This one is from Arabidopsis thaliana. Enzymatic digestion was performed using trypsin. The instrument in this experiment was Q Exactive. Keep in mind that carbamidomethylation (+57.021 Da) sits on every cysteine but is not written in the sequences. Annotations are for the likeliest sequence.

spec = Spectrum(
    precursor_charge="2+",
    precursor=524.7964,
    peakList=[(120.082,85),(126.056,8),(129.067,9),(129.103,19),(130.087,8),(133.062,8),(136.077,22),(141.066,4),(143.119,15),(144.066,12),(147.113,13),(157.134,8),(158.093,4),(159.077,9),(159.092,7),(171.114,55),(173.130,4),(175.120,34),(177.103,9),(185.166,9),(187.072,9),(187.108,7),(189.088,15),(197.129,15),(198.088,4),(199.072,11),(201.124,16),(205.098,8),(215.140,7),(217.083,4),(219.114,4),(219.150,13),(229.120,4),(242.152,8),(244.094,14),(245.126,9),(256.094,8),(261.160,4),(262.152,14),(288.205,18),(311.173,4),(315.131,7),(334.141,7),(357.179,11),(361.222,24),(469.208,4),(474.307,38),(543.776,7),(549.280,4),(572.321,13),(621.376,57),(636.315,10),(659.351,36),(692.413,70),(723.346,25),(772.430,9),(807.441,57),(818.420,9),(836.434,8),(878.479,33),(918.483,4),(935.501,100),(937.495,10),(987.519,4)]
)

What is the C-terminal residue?
R (arginine).

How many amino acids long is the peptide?
It contains 10 residues.

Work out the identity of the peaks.
175.12 [y1] | 262.15 [y2] | 361.22 [y3] | 474.31 [y4] | 621.38 [y5] | 692.41 [y6] | 807.44 [y7] | 878.48 [y8] | 935.50 [y9] | 171.11 [b2] | 242.15 [b3] | 357.18 [b4] | 158.09 [y1-17] | 245.13 [y2-17] | 143.12 [a2] | 129.07 [internal GA] | 159.08 [internal AD-28] | 187.07 [internal AD] | 187.11 [internal VS] | 219.11 [internal AF] | 244.09 [internal GAD] | 261.16 [internal FL] | 315.13 [internal GADA] | 334.14 [internal DAF] | 120.08 [immonium F]

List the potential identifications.
LGADAFLVSR
Probability correct: 0.99
Could also be: none

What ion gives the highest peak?
m/z: 935.501 | Ion: y9 | Description: the last 9 residues (GADAFLVSR), charge 1+

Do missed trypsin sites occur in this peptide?
None present.